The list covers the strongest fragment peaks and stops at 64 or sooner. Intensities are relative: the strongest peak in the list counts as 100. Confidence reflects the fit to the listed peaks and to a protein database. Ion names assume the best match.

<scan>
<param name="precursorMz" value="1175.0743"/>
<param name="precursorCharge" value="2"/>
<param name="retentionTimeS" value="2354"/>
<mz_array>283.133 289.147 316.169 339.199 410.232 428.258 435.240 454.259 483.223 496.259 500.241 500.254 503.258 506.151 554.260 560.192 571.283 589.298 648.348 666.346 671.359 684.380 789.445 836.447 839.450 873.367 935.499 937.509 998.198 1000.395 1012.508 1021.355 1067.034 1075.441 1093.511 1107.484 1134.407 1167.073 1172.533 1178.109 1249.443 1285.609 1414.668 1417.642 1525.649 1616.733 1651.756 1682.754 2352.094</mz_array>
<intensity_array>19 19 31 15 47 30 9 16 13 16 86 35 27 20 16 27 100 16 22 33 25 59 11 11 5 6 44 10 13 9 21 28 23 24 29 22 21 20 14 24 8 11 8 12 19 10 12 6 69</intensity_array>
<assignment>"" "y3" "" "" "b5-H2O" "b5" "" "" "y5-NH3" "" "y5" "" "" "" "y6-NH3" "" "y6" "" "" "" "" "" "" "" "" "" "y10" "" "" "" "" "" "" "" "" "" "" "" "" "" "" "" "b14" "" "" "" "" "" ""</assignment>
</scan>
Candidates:
  AAATLPSAPPMM[Oxidation]QMPPAVAPNAAQ | 20%
  AAATLPSAPPMMQM[Oxidation]PPAVAPNAAQ | 20%
  AAATLPSAPPM[Oxidation]MQMPPAVAPNAAQ | 15%
  something unlisted | 45%
The peaks do not settle the modification site.
Neutral mass: 2348.134 Da

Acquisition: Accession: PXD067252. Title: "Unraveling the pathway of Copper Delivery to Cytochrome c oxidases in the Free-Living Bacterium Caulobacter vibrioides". Sample organism: Caulobacter vibrioides NA1000. Recorded for this sample: strain: NA1000; material: whole cells. Proteolytic enzyme: trypsin. Spectra were acquired on timsTOF Pro.